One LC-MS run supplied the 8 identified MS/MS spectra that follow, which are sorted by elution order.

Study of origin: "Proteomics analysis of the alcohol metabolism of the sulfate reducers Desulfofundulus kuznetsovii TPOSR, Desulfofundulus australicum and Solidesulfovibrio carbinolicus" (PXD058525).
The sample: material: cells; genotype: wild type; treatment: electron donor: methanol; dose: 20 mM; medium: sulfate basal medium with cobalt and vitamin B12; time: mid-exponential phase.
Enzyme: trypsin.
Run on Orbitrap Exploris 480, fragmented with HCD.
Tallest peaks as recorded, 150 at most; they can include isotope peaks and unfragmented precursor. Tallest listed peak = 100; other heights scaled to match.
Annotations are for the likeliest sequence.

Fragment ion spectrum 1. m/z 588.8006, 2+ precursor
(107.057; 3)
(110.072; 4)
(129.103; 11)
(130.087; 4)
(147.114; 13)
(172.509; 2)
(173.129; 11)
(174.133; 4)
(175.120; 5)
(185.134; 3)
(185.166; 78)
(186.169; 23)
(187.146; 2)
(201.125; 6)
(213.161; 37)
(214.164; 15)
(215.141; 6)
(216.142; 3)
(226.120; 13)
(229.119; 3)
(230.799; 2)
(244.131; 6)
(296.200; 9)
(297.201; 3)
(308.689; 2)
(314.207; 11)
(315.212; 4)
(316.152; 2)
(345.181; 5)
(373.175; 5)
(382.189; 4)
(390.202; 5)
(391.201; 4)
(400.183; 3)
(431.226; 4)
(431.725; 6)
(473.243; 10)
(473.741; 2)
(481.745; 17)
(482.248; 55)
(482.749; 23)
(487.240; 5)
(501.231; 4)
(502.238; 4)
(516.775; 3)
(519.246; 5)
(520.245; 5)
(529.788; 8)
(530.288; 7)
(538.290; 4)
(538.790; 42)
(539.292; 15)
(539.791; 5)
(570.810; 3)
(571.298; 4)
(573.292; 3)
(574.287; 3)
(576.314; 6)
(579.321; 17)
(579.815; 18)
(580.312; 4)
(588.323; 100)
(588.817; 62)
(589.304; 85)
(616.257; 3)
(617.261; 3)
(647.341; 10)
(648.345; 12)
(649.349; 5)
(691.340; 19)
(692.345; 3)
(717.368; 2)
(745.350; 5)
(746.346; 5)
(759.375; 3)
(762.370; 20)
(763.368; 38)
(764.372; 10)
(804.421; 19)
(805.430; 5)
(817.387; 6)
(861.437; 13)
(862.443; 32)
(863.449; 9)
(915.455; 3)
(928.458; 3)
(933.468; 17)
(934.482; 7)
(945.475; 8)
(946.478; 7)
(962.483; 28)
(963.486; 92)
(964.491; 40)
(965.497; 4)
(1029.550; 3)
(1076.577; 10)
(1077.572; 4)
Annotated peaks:
ion	m/z
y1	147.11
y5	576.31
y6	691.34
y7	804.42
y8	933.47
y9^2+	516.78
b3	244.13
b4	373.18
b9^2+	487.24
y1-18	129.10
y1-17	130.09
y8-18	915.46
b3-18	226.12
a4	345.18
y6 M+1	692.35
y7 M+1	805.43
First choice: GSVEIDSERGK
ID confidence: 90%
Monoisotopic mass: 1175.5782 Da; Explained intensity: 11%; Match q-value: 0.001; Observed mass: 1175.587 Da
Probably mixed in: VLTVDKENEK, 2+, precursor 587.82. Ions: b2 213.16, b3 314.21, y3 390.20, y4 519.25, y5 647.34, y6 762.37, y7 861.44, y8 962.48

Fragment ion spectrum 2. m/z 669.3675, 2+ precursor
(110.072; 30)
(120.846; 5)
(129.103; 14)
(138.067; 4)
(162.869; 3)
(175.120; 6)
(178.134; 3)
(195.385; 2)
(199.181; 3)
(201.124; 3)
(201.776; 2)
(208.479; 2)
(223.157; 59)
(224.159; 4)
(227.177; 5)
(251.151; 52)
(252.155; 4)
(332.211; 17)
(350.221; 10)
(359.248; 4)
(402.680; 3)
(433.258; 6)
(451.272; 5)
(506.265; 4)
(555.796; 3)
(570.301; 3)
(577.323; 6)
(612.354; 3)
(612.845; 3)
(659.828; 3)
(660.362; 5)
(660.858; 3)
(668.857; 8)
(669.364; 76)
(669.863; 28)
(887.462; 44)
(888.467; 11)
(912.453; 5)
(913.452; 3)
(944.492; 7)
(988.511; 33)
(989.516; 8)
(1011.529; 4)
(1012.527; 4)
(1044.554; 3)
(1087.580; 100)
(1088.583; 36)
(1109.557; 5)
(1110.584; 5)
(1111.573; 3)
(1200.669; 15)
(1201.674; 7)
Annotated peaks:
ion	m/z
y1	175.12
y8	887.46
y9	988.51
y10	1087.58
y11	1200.67
b2	251.15
b3	350.22
b4	451.27
y5-18	570.30
b3-18	332.21
b4-18	433.26
a2	223.16
prec-18^2+	660.36
prec^2+	669.36
int(VT)	201.12
imm. H	110.07
a2 M+1	224.16
b2 M+1	252.16
prec-18^2+ M+1	660.86
prec^2+ M+1	669.86
y8 M+1	888.47
y9 M+1	989.52
y10 M+1	1088.58
y11 M+1	1201.67
First choice: HIVTPTTNDALR
ID confidence: 90%
Monoisotopic mass: 1336.7099 Da; Explained intensity: 82%; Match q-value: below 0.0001; Observed mass: 1336.720 Da

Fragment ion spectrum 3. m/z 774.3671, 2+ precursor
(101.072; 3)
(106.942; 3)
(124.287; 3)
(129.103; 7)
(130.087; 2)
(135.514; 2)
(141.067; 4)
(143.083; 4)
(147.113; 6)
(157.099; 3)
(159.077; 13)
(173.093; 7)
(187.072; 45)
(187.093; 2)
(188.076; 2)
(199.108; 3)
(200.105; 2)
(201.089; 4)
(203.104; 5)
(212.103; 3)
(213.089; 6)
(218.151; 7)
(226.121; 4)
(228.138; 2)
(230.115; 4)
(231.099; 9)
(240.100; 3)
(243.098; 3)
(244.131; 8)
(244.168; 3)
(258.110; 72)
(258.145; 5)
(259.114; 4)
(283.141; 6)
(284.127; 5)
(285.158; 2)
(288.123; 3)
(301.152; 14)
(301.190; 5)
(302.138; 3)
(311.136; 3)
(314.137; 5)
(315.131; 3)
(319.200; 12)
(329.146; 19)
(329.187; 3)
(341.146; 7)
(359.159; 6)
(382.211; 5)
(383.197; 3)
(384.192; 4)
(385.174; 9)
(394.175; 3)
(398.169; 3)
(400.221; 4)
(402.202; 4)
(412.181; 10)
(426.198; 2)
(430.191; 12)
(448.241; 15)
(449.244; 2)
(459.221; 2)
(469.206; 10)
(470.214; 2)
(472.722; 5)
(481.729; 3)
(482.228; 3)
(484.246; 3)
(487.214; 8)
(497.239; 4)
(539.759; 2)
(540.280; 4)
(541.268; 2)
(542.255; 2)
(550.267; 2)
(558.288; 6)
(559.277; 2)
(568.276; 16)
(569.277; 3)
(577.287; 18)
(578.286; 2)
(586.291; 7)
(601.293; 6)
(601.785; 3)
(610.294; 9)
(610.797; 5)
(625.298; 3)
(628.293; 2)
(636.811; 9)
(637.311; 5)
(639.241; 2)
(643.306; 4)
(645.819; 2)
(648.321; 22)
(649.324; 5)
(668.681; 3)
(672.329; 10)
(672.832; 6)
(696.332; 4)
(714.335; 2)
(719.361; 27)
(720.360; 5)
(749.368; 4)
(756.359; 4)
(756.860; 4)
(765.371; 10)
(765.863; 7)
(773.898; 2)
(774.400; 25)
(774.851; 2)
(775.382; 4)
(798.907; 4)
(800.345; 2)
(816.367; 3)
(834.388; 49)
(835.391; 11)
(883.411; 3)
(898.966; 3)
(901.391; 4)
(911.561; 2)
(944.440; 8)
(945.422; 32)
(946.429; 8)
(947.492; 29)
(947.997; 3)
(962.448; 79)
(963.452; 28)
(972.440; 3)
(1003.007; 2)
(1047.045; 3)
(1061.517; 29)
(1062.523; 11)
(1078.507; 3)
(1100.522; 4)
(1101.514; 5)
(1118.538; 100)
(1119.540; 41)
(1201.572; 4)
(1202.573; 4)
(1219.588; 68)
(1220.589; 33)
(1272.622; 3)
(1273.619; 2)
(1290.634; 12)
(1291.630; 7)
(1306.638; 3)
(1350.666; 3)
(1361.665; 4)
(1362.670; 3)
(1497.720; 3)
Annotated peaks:
ion	m/z
y1	147.11
y2	218.15
y3	319.20
y4	448.24
y5	577.29
y6	648.32
y7	719.36
y8	834.39
y9	962.45
y9^2+	481.73
y10	1061.52
y11	1118.54
y12	1219.59
y12^2+	610.29
y13	1290.63
y13^2+	645.82
y14	1361.67
b2	187.07
b3	258.11
b4	329.15
b5	430.19
b6	487.21
b7	586.29
y1-18	129.10
y1-17	130.09
y3-18	301.19
y5-18	559.28
y9-18	944.44
y9-17	945.42
y9-18^2+	472.72
y11-18	1100.52
y11-17	1101.51
y12-18	1201.57
y12-18^2+	601.29
y12-17^2+	601.79
y13-18	1272.62
y13-18^2+	636.81
y14-18^2+	672.33
b3-18	240.10
b4-18	311.14
b5-18	412.18
b6-18	469.21
b7-18	568.28
b8-18	696.33
a2	159.08
a3	230.12
a4	301.15
a5	402.20
a6	459.22
a7	558.29
prec-18^2+	765.37
prec-17^2+	765.86
int(AA)	143.08
int(GV)	157.10
int(AT)	173.09
int(EA)	201.09
int(ET-28)	203.10
int(ET-18)	213.09
int(AAT-18)	226.12
int(VQ)	228.14
int(ET)	231.10
int(AAT)	244.13
int(TGV)	258.15
int(ETA-18)	284.13
int(GVQ)	285.16
int(ETA)	302.14
int(QDA)	315.13
imm. Q	101.07
b2 M+1	188.08
b3 M+1	259.11
y4 M+1	449.24
b6-18 M+1	470.21
y9^2+ M+1	482.23
b7-18 M+1	569.28
y5 M+1	578.29
y12^2+ M+1	610.80
y13-18^2+ M+1	637.31
y6 M+1	649.32
y14-18^2+ M+1	672.83
y7 M+1	720.36
y8 M+1	835.39
y9-17 M+1	946.43
y9 M+1	963.45
y10 M+1	1062.52
y11 M+1	1119.54
y12-18 M+1	1202.57
y12 M+1	1220.59
y13-18 M+1	1273.62
y13 M+1	1291.63
y14 M+1	1362.67
First choice: GEAATGVQDAAEETAK
ID confidence: 99%
Monoisotopic mass: 1546.7111 Da; Explained intensity: 82%; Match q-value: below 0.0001; Observed mass: 1546.720 Da

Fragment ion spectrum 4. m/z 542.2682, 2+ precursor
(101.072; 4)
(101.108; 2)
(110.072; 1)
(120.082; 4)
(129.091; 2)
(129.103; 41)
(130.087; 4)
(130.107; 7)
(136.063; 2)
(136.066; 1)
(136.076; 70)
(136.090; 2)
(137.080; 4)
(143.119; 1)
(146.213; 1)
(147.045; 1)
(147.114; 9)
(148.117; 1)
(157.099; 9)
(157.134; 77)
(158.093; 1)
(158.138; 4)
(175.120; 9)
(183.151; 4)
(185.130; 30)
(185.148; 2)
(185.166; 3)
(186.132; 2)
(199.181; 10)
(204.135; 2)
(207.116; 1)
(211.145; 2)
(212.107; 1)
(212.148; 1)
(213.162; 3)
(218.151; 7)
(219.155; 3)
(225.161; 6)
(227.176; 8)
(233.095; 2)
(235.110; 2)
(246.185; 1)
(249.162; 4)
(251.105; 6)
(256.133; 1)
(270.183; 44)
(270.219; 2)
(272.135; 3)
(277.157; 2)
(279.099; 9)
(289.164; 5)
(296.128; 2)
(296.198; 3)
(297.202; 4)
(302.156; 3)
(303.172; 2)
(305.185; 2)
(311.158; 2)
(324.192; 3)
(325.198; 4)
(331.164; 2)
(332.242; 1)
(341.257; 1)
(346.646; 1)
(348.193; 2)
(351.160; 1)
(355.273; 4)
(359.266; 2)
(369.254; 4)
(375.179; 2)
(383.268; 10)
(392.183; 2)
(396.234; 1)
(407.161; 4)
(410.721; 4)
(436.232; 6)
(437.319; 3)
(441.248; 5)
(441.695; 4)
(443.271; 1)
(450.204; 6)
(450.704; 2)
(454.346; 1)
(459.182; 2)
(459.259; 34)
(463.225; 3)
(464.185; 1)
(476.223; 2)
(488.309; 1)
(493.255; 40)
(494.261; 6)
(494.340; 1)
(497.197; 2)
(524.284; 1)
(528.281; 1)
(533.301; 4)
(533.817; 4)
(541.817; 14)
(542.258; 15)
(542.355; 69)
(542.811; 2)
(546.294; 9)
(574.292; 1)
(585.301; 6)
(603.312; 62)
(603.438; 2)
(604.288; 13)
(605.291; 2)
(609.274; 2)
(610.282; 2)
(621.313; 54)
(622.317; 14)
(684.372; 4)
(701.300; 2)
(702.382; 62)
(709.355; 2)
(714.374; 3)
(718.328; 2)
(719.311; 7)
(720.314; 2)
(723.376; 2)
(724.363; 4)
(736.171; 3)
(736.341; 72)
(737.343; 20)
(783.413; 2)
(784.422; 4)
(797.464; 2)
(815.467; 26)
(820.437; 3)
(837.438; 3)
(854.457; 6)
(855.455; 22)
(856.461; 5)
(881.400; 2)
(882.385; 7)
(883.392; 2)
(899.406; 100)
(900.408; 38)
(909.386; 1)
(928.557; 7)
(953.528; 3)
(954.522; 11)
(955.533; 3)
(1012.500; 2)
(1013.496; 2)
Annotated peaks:
ion	m/z
y1	175.12
y2	289.16
y3	436.23
y4	493.26
y5	621.31
y5^2+	311.16
y6	736.34
y7	899.41
y7^2+	450.20
b2	185.13
b3	348.19
b4	463.23
y1-17	158.09
y2-17	272.14
y4-17	476.22
y5-17	604.29
y6-18	718.33
y6-17	719.31
y7-18	881.40
y7-17	882.39
y7-17^2+	441.70
a2	157.13
int(LY-28)	249.16
int(YD-28)	251.11
int(LY)	277.16
int(YD)	279.10
int(LYD)	392.18
int(YDQ)	407.16
imm. Q	101.07
imm. F	120.08
imm. Y	136.08
imm. Y M+1	137.08
a2 M+1	158.14
b2 M+1	186.13
y7^2+ M+1	450.70
y4 M+1	494.26
y5-17 M+1	605.29
y5 M+1	622.32
y6-17 M+1	720.31
y6 M+1	737.34
y7-17 M+1	883.39
y7 M+1	900.41
First choice: ALYDQGFNR
ID confidence: 99%
Monoisotopic mass: 1082.5145 Da; Explained intensity: 49%; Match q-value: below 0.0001; Observed mass: 1082.522 Da
Probably mixed in: GVLLVGSPGTGK, 2+, precursor 542.83. Ions: y1 147.11, b2 157.10, y2 204.14, b3 270.18, y3 305.19, b4 383.27, y5 459.26, y6 546.29, y7 603.31, y8 702.38, y9 815.47, y10 928.56

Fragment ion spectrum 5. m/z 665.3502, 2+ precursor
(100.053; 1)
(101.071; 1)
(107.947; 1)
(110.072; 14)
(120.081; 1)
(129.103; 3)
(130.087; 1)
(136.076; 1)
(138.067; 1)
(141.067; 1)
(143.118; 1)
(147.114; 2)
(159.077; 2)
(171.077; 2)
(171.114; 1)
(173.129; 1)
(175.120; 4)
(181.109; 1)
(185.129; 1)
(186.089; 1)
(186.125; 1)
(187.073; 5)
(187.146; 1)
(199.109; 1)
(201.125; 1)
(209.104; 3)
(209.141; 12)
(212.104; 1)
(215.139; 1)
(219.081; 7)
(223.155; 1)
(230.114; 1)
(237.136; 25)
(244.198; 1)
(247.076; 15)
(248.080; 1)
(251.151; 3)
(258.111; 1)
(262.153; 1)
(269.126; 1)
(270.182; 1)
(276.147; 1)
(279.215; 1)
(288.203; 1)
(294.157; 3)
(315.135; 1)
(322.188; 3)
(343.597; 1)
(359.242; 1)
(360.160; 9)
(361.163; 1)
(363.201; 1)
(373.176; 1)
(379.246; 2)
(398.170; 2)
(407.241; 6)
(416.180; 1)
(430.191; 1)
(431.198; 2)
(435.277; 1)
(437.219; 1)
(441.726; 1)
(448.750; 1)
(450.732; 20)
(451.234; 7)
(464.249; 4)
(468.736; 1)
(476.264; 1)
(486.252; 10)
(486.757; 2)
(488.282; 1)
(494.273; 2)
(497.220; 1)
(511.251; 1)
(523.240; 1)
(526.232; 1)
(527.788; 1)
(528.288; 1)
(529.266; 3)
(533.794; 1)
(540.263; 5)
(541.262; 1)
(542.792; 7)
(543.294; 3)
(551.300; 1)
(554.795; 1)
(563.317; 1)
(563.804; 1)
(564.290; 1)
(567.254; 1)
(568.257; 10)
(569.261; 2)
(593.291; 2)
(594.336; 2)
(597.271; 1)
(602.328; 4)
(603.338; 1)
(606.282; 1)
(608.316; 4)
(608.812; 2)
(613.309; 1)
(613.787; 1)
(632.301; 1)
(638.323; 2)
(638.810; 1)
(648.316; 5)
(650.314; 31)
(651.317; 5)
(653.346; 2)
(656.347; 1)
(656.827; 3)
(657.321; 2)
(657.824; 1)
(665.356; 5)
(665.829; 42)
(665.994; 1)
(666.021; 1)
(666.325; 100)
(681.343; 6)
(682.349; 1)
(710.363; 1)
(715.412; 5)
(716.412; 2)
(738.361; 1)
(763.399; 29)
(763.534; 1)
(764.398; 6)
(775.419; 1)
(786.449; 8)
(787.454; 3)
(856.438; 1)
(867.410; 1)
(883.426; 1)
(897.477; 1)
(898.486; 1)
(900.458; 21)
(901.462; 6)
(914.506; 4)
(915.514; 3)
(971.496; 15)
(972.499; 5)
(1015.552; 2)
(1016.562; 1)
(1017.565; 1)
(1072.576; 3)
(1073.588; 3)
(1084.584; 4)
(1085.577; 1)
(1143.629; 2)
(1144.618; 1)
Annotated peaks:
ion	m/z
y1	175.12
y2	288.20
y3	359.24
y4	488.28
y5	602.33
y6	715.41
y7	786.45
y8	914.51
y9	1015.55
y10	1072.58
y11	1143.63
b2	187.07
b3	258.11
b4	315.14
b5	416.18
y8-17	897.48
y8-18^2+	448.75
y10-18^2+	527.79
y11-18^2+	563.32
y11-17^2+	563.80
b5-18	398.17
b6-18	526.23
b7-18	597.27
b8-18	710.36
a2	159.08
a3	230.11
prec-18^2+	656.35
prec-17^2+	656.83
imm. Q	101.07
y10-18^2+ M+1	528.29
y6 M+1	716.41
y7 M+1	787.45
y8-17 M+1	898.49
y8 M+1	915.51
y9 M+1	1016.56
y9 M+2	1017.57
y10 M+1	1073.59
First choice: GEAGTQALNEALR
ID confidence: 90%
Monoisotopic mass: 1328.6684 Da; Explained intensity: 12%; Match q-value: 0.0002; Observed mass: 1328.686 Da
Probably mixed in: DMLAHLGETTSR, 2+, precursor 665.83. Ions: b2 247.08, y2 262.15, b3 360.16, y3 363.20, b4 431.20, y4 464.25, b5 568.26, y5 593.29, y6 650.31, b6 681.34, b7 738.36, y7 763.40, b8 867.41, y8 900.46, y9 971.50, y10 1084.58

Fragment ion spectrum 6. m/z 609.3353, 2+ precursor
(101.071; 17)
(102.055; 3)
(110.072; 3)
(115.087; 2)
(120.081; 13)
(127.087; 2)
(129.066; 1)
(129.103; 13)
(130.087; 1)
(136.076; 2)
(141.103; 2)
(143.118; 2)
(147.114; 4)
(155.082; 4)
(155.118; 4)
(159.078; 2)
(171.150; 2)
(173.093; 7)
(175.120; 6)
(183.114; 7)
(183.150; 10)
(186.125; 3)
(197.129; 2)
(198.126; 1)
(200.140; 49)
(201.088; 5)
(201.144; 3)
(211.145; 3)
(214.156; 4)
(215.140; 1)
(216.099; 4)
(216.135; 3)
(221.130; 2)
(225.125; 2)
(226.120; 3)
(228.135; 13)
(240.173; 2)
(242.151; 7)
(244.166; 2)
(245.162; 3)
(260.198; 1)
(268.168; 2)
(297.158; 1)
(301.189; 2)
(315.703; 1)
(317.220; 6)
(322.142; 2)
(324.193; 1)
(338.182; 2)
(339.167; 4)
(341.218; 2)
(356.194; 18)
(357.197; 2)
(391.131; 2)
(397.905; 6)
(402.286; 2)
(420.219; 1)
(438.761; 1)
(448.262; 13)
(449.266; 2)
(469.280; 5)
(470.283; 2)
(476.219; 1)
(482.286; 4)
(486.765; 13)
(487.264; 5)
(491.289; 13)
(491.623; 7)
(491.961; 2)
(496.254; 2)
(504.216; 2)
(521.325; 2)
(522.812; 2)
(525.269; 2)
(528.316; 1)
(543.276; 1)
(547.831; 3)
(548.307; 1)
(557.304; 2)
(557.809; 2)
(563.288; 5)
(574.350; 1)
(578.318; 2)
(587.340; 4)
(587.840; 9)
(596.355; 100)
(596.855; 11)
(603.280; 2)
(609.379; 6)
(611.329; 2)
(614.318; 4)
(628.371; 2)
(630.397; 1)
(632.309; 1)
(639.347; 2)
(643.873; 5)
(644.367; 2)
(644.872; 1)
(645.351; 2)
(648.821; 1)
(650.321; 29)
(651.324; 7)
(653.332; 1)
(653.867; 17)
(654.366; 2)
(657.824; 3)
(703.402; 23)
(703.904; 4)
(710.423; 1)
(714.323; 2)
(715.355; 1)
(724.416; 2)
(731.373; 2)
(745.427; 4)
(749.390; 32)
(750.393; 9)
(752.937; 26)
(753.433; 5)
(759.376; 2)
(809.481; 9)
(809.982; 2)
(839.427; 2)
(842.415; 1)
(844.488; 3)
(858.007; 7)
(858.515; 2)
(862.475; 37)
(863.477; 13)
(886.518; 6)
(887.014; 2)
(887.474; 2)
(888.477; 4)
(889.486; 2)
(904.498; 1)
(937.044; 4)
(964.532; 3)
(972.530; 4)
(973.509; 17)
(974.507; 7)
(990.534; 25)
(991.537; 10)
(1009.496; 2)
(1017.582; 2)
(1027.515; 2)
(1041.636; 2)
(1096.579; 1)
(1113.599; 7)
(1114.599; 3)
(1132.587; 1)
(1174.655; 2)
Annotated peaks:
ion	m/z
y1	147.11
y2	260.20
y3	317.22
y4	448.26
y5	563.29
y6	650.32
y7	749.39
y8	862.48
y9	990.53
b2	228.14
b3	356.19
b4	469.28
y1-18	129.10
y1-17	130.09
y6-18	632.31
y7-18	731.37
y9-18	972.53
y9-17	973.51
y9-18^2+	486.77
b3-18	338.18
b3-17	339.17
a2	200.14
int(QLV)	341.22
int(SDMG)	391.13
imm. Q	101.07
a2 M+1	201.14
b3 M+1	357.20
y4 M+1	449.27
b4 M+1	470.28
y9-18^2+ M+1	487.26
y6 M+1	651.32
y7 M+1	750.39
y8 M+1	863.48
y9-17 M+1	974.51
y9 M+1	991.54
First choice: NLQLVSDMGLK
ID confidence: 99%
Monoisotopic mass: 1216.6486 Da; Explained intensity: 42%; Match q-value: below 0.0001; Observed mass: 1216.656 Da
Probably mixed in: AESKPTPQSTFTGPIVVDPITRIEGHLR, 5+, precursor 610.14. Ions: y1 175.12, b2 201.09, y4 482.29, y5 611.33, b6 614.32, y6 724.42, b8 839.43, b10 1027.52

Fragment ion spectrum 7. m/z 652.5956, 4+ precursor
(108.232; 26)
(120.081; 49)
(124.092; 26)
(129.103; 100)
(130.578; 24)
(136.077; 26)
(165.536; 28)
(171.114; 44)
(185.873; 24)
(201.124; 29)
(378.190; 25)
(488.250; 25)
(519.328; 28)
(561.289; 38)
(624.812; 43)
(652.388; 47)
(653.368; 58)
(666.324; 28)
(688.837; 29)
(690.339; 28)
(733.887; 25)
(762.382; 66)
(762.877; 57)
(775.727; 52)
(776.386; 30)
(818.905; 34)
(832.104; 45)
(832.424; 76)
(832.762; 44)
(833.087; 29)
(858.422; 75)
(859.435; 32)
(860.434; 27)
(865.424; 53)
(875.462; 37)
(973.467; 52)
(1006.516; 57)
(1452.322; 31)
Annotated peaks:
ion	m/z
y5	561.29
y6	690.34
y8	858.42
y9	973.47
y11^2+	624.81
y13^2+	688.84
y14^2+	762.38
y15^2+	818.91
y23^3+	832.10
b2	171.11
b16^2+	875.46
y1-18	129.10
int(KFDP)	488.25
imm. F	120.08
y14^2+ M+1	762.88
First choice: LGLDVVKDMIFGAKFDPAELDGEK
ID confidence: 90%
Monoisotopic mass: 2606.3302 Da; Explained intensity: 47%; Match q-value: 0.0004; Observed mass: 2606.353 Da

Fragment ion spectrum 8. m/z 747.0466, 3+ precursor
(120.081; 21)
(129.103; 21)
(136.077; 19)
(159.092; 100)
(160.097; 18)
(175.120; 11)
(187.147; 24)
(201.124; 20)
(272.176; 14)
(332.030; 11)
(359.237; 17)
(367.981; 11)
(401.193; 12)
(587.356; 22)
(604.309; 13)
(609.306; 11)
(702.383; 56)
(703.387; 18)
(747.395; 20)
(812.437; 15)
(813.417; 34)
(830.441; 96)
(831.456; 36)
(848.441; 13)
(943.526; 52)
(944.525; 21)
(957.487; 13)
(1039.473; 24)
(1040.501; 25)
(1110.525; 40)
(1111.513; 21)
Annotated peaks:
ion	m/z
y1	175.12
y3	359.24
y5	587.36
y6	702.38
y7	830.44
y8	943.53
b9	1039.47
b10	1110.53
y7-18	812.44
y7-17	813.42
a2	201.12
imm. F	120.08
imm. Y	136.08
imm. W	159.09
imm. W M+1	160.10
y6 M+1	703.39
y8 M+1	944.53
First choice: DLYDKDFAAAWIQDLDALR
ID confidence: 90%
Monoisotopic mass: 2238.0957 Da; Explained intensity: 70%; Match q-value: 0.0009; Observed mass: 2238.118 Da